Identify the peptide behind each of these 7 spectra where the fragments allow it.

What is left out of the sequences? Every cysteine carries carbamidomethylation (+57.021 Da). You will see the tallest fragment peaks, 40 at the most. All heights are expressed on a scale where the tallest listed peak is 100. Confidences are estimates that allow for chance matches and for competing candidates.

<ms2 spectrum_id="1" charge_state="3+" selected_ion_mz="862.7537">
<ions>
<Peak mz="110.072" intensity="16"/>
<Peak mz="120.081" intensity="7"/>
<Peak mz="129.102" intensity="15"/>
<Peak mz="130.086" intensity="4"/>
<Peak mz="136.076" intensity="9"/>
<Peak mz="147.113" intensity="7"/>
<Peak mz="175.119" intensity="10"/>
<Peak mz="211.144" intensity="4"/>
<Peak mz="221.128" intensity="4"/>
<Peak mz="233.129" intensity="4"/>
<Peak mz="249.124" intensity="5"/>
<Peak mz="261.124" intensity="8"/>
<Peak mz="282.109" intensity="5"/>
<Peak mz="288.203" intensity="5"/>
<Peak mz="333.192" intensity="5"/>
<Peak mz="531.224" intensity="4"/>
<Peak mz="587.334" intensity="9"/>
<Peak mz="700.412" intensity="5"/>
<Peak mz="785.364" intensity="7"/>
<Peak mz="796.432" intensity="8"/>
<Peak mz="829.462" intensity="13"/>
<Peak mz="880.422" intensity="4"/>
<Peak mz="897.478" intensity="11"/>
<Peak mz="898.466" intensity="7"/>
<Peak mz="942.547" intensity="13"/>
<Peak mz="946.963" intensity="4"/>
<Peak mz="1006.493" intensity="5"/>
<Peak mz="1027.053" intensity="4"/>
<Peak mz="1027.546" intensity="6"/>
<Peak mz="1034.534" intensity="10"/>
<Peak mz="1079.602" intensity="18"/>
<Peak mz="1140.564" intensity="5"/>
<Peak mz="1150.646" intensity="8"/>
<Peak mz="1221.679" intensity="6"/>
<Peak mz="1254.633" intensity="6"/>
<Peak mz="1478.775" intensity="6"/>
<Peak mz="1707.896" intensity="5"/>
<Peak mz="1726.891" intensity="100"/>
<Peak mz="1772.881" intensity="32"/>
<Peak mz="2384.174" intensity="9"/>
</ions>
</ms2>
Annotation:
  175.119 y1 +R
  288.203 y2 +L
  796.432 y6
  897.478 y7 +T
  1034.534 y8 +H
  1772.881 y14
  2384.174 y19
  946.963 y15-NH3(2+)
  282.109 b3-H2O
  1006.493 b9-H2O
  110.072 H immonium
  120.081 F immonium
  136.076 Y immonium
Putative peptide: N(+0.98)SPYLTHPIFSMYHTEHELLR [likely, 75%]

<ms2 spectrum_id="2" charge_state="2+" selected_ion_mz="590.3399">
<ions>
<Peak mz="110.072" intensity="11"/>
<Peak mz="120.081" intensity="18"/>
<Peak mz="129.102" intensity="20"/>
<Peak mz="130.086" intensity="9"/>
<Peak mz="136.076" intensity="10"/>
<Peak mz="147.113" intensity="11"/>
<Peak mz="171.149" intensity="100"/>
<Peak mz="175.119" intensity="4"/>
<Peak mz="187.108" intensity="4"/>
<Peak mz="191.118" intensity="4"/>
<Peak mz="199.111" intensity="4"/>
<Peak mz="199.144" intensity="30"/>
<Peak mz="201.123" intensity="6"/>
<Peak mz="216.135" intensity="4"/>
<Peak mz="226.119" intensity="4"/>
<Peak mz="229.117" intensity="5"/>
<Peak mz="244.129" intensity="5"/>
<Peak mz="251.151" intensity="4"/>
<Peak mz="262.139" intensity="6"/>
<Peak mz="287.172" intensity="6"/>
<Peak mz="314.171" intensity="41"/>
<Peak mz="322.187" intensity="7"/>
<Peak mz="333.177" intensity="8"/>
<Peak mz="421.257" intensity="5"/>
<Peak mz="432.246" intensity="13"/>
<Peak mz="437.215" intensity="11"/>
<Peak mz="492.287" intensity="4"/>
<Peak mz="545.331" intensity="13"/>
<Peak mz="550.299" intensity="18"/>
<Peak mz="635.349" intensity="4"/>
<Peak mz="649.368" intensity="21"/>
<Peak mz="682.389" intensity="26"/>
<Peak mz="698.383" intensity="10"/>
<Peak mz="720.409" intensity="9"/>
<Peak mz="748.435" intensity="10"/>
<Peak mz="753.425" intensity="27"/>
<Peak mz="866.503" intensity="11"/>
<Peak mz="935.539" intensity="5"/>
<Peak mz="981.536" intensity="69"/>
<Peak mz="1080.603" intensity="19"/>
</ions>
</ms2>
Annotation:
  147.113 y1 +K
  262.139 y2 +S(+27.99)
  333.177 y3 +A
  432.246 y4 +V
  545.331 y5 +L
  682.389 y6 +H
  753.425 y7 +A
  866.503 y8 +L
  981.536 y9 +D
  1080.603 y10 +V
  199.144 b2 +VV
  314.171 b3 +D
  635.349 b6 +LAH
  748.435 b7 +L
  129.102 y1-H2O
  130.086 y1-NH3
  244.129 y2-H2O
  171.149 a2
  201.123 int. DL-CO
  229.117 int. DL
  251.151 int. HL
  322.187 int. LAH
  421.257 int. AHLV
  437.215 int. DLAH
  110.072 H immonium
Putative peptide: VVDLAHLVAS(+27.99)K [very likely, 90%]
Chemical formula: C53H90N14O16
Precursor error: -0.6 ppm
Share of listed intensity explained: 79%
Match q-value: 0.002
Residues the ladder does not order: none

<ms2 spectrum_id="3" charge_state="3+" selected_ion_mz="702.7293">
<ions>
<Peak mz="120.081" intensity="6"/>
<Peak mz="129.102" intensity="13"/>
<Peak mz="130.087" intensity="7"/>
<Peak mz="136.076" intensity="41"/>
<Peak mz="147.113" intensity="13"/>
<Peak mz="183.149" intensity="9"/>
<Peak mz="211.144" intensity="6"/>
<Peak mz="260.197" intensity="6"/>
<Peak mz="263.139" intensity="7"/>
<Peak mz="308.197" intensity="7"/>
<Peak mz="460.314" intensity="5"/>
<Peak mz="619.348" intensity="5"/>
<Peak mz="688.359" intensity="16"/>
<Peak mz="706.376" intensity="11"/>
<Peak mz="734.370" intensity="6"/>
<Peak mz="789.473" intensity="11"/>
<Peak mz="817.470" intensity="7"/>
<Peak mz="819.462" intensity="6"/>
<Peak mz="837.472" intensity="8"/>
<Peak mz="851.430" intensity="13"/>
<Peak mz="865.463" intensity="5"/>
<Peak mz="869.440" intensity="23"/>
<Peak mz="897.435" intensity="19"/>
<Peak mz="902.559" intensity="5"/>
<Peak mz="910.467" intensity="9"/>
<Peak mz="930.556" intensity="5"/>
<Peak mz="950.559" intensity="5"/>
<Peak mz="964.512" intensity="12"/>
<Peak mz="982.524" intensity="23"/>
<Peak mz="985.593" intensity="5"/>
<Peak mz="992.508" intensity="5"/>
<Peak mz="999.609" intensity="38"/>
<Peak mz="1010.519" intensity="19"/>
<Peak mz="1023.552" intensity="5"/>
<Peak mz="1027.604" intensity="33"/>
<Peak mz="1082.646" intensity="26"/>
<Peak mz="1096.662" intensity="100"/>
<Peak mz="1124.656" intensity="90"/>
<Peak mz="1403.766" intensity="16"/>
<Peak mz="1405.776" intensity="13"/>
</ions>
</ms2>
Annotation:
  147.113 y1 +K
  260.197 y2 +L
  460.314 y4 +SL
  817.470 y7 +T(+27.99)VE
  930.556 y8 +L
  1027.604 y9 +P
  1124.656 y10 +P
  619.348 b5
  706.376 b6 +S
  869.440 b7 +Y
  982.524 b8 +L
  129.102 y1-H2O
  130.087 y1-NH3
  851.430 b7-H2O
  964.512 b8-H2O
  183.149 int. LP-CO
  211.144 int. LP
  308.197 int. LPP
  120.081 F immonium
  136.076 Y immonium
Putative peptide: KFETLSYLPPLT(+27.99)VESLLK [likely, 65%]

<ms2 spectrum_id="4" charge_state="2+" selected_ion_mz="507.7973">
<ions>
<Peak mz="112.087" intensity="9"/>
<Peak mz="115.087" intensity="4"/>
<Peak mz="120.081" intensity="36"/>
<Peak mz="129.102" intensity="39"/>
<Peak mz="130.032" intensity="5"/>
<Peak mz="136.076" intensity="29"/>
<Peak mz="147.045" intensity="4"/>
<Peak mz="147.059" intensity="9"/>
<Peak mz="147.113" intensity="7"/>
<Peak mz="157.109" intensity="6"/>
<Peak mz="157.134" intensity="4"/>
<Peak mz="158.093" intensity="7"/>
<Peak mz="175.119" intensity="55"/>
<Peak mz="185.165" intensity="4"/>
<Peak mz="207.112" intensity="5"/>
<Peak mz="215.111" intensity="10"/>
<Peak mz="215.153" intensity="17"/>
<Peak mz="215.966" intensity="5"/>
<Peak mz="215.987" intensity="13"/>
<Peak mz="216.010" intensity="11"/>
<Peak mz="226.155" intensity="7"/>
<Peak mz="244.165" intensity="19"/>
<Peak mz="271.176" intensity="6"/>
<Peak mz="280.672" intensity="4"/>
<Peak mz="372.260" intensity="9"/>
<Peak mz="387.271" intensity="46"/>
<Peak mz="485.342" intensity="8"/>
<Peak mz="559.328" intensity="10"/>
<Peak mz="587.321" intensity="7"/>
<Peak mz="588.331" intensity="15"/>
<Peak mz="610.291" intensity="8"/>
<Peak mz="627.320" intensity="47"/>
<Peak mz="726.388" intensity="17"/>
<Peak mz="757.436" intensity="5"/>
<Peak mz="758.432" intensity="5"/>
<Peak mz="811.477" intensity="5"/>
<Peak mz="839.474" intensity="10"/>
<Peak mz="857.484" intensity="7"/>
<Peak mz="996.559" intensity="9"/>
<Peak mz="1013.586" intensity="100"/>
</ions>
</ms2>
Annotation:
  175.119 y1 +R
  387.271 y3 +VL
  857.484 y8
  627.320 b6
  726.388 b7 +V
  839.474 b8 +L
  157.109 y1-H2O
  158.093 y1-NH3
  271.176 y2-NH3
  610.291 b6-NH3
  811.477 a8
  1013.586 prec
  112.087 R-NH3 immonium
Putative peptide: RANIGDVLR with an M+1 precursor [near certain, 99%]
Chemical formula: C42H76N16O13
Share of listed intensity explained: 52%
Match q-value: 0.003
Residues the ladder does not order: A2-D6

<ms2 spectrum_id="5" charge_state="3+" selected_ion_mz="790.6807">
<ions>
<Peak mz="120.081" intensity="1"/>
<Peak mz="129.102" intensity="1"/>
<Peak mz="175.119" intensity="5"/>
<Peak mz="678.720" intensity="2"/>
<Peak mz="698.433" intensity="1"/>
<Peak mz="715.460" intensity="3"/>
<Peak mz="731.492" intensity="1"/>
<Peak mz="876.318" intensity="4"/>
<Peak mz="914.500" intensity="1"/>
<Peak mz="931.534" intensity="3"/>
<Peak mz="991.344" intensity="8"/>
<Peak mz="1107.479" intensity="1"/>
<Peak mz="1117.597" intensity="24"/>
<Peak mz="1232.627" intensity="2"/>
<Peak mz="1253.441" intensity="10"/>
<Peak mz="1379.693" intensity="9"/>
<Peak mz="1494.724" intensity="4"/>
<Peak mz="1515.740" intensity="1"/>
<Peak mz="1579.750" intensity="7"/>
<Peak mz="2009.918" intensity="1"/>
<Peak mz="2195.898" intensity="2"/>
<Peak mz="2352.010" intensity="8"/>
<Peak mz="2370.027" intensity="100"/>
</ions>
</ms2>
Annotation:
  175.119 y1 +R
  715.460 y6
  931.534 y8 +SE
  1117.597 y10 +GE
  1232.627 y11 +N(+0.98)
  1379.693 y12 +F
  1494.724 y13 +D
  2009.918 y17
  876.318 b7
  991.344 b8 +D
  1253.441 b10 +FN(+0.98)
  698.433 y6-NH3
  914.500 y8-NH3
  2370.027 prec
  120.081 F immonium
Putative peptide: CAERDEDDFN(+0.98)GESETAVLRR [very likely, 90%]
Chemical formula: C94H148N30O40S
Precursor error: +0.5 ppm
Share of listed intensity explained: 89%
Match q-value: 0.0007
Residues the ladder does not order: C1-E3, R4-D7, G11-E12, S13-E14, T15-R19

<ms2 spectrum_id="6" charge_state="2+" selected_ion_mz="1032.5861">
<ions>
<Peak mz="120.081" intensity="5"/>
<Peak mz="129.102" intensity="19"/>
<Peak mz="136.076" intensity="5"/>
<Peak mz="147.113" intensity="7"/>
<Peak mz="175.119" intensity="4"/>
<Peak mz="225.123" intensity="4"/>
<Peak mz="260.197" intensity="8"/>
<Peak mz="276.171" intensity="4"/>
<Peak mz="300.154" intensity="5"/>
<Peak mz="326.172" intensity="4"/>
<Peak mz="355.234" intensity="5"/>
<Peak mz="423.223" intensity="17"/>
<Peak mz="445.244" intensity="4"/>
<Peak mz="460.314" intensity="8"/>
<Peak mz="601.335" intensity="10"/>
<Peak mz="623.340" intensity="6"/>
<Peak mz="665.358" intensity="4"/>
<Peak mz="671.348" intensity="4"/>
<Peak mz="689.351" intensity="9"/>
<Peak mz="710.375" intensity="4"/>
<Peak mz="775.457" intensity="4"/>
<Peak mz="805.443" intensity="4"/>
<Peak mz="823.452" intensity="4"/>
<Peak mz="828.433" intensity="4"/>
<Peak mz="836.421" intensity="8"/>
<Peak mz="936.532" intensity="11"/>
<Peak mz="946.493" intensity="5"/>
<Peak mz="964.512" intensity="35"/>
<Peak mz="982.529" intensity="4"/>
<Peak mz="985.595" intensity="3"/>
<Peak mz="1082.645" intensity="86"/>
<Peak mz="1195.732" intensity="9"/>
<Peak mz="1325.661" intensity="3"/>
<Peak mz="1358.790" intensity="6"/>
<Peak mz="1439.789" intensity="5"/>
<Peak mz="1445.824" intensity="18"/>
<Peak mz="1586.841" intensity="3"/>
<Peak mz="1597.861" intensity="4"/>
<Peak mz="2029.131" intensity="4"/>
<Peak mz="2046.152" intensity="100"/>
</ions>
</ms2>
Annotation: no ion series assigned
Putative peptide: none found

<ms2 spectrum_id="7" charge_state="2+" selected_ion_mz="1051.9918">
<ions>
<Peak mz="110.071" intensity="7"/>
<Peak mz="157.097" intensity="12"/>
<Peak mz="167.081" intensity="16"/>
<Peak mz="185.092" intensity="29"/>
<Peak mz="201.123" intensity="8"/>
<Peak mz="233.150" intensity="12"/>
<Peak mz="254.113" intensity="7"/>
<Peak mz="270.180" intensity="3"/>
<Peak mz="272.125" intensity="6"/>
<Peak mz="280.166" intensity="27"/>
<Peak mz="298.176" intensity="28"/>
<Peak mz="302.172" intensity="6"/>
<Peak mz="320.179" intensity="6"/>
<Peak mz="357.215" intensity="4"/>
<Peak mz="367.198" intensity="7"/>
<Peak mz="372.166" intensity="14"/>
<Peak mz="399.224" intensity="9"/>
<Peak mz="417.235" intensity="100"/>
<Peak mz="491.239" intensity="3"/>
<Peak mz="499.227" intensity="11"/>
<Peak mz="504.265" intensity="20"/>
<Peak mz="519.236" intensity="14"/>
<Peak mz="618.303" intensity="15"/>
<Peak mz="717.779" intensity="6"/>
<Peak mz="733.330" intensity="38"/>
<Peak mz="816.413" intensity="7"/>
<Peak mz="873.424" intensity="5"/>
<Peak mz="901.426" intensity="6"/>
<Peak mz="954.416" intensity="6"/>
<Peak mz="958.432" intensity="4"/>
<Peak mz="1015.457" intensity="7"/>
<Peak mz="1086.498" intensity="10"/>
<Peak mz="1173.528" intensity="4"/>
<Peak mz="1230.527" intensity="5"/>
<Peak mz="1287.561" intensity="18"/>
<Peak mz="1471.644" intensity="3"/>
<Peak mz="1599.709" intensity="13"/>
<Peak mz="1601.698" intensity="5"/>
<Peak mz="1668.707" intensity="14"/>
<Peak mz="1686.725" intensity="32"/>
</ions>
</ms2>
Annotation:
  233.150 y2 +LT
  320.179 y3 +S
  417.235 y4 +P
  504.265 y5 +S
  816.413 y9
  873.424 y10 +G
  372.166 b3 +FSH
  519.236 b4 +F
  618.303 b5 +V
  733.330 b6 +D
  901.426 b8 +PA
  958.432 b9 +G
  1015.457 b10 +G
  1086.498 b11 +A
  1173.528 b12 +S
  1287.561 b14 +GG
  1471.644 b16 +PS
  1599.709 b18 +GA
  1686.725 b19 +S
  302.172 y3-H2O
  399.224 y4-H2O
  491.239 a4
  157.097 int. PS-CO
  167.081 int. PS-H2O
  185.092 int. PS
  201.123 int. SL
  254.113 int. SPS-H2O
  272.125 int. SPS
  280.166 int. PSL-H2O
  298.176 int. PSL
  499.227 int. HFVD
  110.071 H immonium
Putative peptide: FSHFVDPAGGASGGPSGASPSLT [near certain, 99%]
Chemical formula: C92H135N25O32
Precursor error: -0.7 ppm
Share of listed intensity explained: 91%
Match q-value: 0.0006
Residues the ladder does not order: F1-H3, P7-A8, P15-S16, G17-A18, L22-T23

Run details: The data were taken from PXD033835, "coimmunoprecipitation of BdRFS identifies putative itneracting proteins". Sample origin: Brachypodium distachyon. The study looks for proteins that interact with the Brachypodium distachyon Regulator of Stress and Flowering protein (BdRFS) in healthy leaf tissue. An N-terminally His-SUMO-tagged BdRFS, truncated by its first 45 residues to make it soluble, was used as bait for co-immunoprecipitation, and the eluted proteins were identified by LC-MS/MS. Co-IP eluates run briefly on 12.5% SDS-PAGE, excised as single band, reduced, alkylated, in-gel trypsin digested; nanoLC on C18 PepMap 25 cm, 30 min gradient; Q Exactive HF-X top-15 DDA with HCD. Protein digestion was performed with trypsin. Multiply charged fragments may be listed at their singly charged m/z, since the data were charge-deconvoluted.